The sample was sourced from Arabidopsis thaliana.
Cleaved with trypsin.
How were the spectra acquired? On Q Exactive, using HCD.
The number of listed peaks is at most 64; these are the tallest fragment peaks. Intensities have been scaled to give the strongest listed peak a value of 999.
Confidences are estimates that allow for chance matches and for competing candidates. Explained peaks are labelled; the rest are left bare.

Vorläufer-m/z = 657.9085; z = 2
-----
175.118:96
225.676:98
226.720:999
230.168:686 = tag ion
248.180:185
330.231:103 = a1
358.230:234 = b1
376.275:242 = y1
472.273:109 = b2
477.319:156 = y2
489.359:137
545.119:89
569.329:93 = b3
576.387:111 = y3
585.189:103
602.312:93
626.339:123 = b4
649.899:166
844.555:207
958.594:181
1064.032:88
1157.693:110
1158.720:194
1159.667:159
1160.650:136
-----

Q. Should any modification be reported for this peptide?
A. Yes. Modification(s): a TMT 6/10/11-plex tag on the N-terminus and a TMT 6/10/11-plex tag on K8.

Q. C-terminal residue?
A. It is lysine (K).

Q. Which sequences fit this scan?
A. [TMT6plex]-QNPGLVTK[TMT6plex], probability 99%

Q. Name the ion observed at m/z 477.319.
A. At m/z 477.319 the ion is y2, which denotes the last 2 residues (TK), charge 1+.